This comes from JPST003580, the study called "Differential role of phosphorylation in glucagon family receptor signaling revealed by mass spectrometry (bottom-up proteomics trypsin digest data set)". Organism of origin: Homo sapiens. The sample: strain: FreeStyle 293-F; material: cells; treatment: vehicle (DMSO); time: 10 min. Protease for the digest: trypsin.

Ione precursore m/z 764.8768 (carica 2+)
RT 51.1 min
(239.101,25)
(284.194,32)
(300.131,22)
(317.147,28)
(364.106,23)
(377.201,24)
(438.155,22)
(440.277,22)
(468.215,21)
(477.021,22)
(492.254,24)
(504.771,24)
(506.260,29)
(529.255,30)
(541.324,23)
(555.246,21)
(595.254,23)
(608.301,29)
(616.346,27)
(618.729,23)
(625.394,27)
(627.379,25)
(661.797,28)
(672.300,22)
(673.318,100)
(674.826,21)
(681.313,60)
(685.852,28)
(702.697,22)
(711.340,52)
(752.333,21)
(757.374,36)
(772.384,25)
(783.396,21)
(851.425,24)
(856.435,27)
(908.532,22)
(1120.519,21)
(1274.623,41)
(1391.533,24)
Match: [Carbamidomethyl]-TPSSDVLVFDYTK
How sure: 40%
Not ruled out: -
Ions assigned:
| m/z | ion |
|---|---|
| 673.32 | y5 |
| 772.38 | y6 |
| 685.85 | y12(2+) |
| 757.37 | b7 |
| 856.44 | b8 |